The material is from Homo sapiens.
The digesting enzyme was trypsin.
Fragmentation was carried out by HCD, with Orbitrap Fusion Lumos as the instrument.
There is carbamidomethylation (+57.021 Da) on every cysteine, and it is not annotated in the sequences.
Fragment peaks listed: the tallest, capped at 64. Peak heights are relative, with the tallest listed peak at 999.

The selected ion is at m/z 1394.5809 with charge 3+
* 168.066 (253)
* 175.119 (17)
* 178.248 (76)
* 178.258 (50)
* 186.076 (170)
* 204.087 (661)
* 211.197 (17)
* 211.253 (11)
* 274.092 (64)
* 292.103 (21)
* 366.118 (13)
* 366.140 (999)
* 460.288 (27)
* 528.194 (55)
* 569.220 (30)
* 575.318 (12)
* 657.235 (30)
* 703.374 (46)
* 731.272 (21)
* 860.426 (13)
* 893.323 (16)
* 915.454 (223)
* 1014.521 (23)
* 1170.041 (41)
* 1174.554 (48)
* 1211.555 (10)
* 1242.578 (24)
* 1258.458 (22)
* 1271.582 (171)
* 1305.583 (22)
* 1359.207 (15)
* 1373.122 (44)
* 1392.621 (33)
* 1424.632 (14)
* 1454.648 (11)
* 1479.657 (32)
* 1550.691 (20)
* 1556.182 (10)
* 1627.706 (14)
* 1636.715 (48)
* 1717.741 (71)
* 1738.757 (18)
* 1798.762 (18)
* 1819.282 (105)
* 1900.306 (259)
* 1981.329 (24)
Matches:
* GLTFQQNASSMCVPDQDTAIR carrying about 1841 Da of N-glycan of unsettled composition, taking the precursor as the M+2 isotope peak (0.90)
Observed mass: 4180.721 Da
Peak identities: HexHexNAc oxonium = 366.140, HexNAc oxonium = 204.087, HexNAc-2H2O oxonium = 168.066, y(8) = 915.454, Y1++ = 1271.582, HexNAc-H2O oxonium = 186.076, NeuAc-H2O oxonium = 274.092, Hex2HexNAc oxonium = 528.194, b(15) = 1636.715, y(10) = 1174.554, y(6) = 703.374, Y2++ = 1373.122, Y0++ = 1170.041, y(12) = 1392.621, y(13) = 1479.657, HexHexNAcNeuAc oxonium = 657.235, y(4) = 460.288, y(9) = 1014.521, y(11) = 1305.583, NeuAc oxonium = 292.103, y(14) = 1550.691, y(1) = 175.119, b(13) = 1424.632, b(8) = 860.426, y(5) = 575.318